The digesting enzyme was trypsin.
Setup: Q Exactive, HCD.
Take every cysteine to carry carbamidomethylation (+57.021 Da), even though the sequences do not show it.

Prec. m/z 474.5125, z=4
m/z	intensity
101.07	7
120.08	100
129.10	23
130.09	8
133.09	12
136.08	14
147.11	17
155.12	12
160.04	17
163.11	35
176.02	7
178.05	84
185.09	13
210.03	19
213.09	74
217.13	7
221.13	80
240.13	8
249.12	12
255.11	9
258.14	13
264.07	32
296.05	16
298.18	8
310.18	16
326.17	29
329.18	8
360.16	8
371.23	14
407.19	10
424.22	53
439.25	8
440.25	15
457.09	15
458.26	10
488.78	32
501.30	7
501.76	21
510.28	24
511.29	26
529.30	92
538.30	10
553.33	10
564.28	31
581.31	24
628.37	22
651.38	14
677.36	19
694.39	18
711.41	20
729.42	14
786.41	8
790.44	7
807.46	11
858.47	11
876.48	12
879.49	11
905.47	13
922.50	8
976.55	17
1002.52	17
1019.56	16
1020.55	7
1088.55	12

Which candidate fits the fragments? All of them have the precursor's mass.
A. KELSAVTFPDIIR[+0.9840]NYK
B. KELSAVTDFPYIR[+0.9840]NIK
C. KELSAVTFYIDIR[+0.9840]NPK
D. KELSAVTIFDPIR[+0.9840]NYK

Candidate A: KELSAVTFPDIIR[+0.9840]NYK. Looking at matched b and y ions, we get 17 for A, 9 for B, 10 for C and 11 for D.

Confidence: probable, 90%
Ions assigned: immonium F at 120.08 | y1-H2O at 129.10 | y1-NH3 at 130.09 | immonium Y at 136.08 | y1 at 147.11 | internal PD-CO at 185.09 | internal PD at 213.09 | internal TF-CO at 221.13 | b2-H2O at 240.13 | internal TF at 249.12 | b2 at 258.14 | y2 at 310.18 | internal PDI at 326.17 | internal FPD at 360.16 | b3 at 371.23 | y3-NH3 at 407.19 | y3 at 424.22 | internal PDII at 439.25 | b4-H2O at 440.25 | b4 at 458.26 | a5 at 501.30 | y8-NH3^2 at 501.76 | y8^2 at 510.28 | b5-H2O at 511.29 | b5 at 529.30 | y4-NH3 at 564.28 | y4 at 581.31 | b6 at 628.37 | y5-NH3 at 677.36 | y5 at 694.39 | b7-H2O at 711.41 | b7 at 729.42 | y6-NH3 at 790.44 | y6 at 807.46 | b8-H2O at 858.47 | b8 at 876.48 | y7-NH3 at 905.47 | y7 at 922.50 | y8-NH3 at 1002.52 | y8 at 1019.56 | b10 at 1088.55